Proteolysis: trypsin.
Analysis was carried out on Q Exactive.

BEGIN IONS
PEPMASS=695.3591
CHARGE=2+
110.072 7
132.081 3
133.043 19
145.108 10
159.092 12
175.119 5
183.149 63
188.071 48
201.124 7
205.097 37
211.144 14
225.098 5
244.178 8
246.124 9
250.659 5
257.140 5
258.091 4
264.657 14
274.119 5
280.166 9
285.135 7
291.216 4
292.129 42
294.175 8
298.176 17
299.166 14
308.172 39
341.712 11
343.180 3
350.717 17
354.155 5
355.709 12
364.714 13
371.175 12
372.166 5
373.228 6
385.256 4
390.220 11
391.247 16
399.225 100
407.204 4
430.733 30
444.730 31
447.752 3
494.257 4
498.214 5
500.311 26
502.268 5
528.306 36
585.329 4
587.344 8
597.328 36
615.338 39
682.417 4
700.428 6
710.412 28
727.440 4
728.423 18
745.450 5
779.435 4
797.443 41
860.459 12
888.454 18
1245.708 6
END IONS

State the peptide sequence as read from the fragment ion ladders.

A precursor at m/z 695.3591 with charge 2+ means a neutral mass of 1388.704 Da.

y series, C-terminal end first, starting from the mass of water plus a proton (19.018):
y1 205.097: +186.079 = W
y2 292.129: +87.032 = S
y4 502.268: +210.139 = a gap consistent with L/I + P
Beyond the last y ion, up to the whole peptide (MH+): 887.44 = residues left unassigned

Reading the b ions from the N-terminus, with a proton (1.007) as the start:
b1 244.178: +243.171 = V with the terminal +144.10
b2 391.247: +147.069 = F
b3 528.306: +137.059 = H
b4 615.338: +87.032 = S
b5 728.423: +113.085 = L/I
b6 888.454: +160.031 = C(+57.02)

Putting the steps together: [iTRAQ4plex]-VFHSLC[Carbamidomethyl]<gap 210.139>SW. This is not a full sequence. Each L may be isoleucine.

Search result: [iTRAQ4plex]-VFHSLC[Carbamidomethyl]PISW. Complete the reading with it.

PI weighs 210.137, for the gap of 210.139.
Total: 1388.703 Da calculated, 1388.704 Da from the precursor.

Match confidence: 99%
Peak assignments: [(110.072, "imm H"), (133.043, "imm C(cam)"), (145.108, "intact tag"), (159.092, "imm W"), (205.097, "y1"), (244.178, "b1"), (274.119, "y2-H2O"), (280.166, "internal PIS-H2O"), (292.129, "y2"), (298.176, "internal PIS"), (354.155, "internal FHS-H2O"), (355.709, "b5-H2O 2+"), (364.714, "b5 2+"), (371.175, "internal LC[Carbamidomethyl]P"), (372.166, "internal FHS"), (391.247, "b2"), (444.730, "b6 2+"), (498.214, "internal HSLC[Carbamidomethyl]"), (500.311, "a3"), (502.268, "y4"), (528.306, "b3"), (587.344, "a4"), (597.328, "b4-H2O"), (615.338, "b4"), (700.428, "a5"), (710.412, "b5-H2O"), (728.423, "b5"), (860.459, "a6"), (888.454, "b6")]